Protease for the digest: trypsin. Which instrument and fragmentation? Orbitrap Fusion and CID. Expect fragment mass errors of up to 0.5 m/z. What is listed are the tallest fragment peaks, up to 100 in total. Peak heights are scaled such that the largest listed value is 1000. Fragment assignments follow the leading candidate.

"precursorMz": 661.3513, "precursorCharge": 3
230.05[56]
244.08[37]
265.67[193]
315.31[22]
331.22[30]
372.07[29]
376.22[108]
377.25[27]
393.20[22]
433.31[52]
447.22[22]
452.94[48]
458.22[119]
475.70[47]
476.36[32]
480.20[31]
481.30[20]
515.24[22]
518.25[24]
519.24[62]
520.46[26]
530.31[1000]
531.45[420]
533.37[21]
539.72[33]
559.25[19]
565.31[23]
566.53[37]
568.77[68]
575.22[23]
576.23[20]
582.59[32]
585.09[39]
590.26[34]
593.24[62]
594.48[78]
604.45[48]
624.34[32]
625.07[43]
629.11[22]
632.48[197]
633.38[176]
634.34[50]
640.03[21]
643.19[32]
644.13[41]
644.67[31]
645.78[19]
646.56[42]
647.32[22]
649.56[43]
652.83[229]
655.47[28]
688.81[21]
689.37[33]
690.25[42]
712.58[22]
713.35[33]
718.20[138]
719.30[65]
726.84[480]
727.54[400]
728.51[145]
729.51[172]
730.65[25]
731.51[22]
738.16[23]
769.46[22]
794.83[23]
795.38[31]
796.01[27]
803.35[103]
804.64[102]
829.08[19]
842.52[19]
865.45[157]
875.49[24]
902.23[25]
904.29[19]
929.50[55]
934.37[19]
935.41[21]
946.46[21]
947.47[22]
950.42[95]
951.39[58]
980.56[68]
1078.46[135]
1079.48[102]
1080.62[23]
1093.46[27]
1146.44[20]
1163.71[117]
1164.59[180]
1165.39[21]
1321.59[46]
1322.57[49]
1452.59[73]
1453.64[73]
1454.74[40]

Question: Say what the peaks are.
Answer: {"y1": 376.22, "y2": 433.31, "y3": 530.31, "y3^2": 265.67, "y9^2": 590.26, "b3": 519.24, "b5": 689.37, "b6": 803.35, "b7": 950.42, "b7^2": 475.70, "b8": 1078.46, "b8^2": 539.72, "b11": 1321.59, "b12": 1452.59, "b12^2": 726.84, "b4 or b10^2": 632.48, "y1 13C": 377.25, "y3 13C": 531.45, "b7 13C": 951.39, "b8 13C": 1079.48, "b12 13C": 1453.64}

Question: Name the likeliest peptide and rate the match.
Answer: [TMT6plex]-GTMIGNFQGEGMPGK[TMT6plex]
How sure: firm, 99%

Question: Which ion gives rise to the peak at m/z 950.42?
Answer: The annotation at m/z 950.42 is b7, which stands for the first 7 residues (GTMIGNF), charge 1+.

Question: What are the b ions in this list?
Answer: b3, b5, b6, b7, b8, b11 and b12.

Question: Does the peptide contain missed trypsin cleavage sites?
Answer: None were missed.

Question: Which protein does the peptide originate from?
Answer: Uronate isomerase (uxaC, P0A8G3), residues 360 to 374.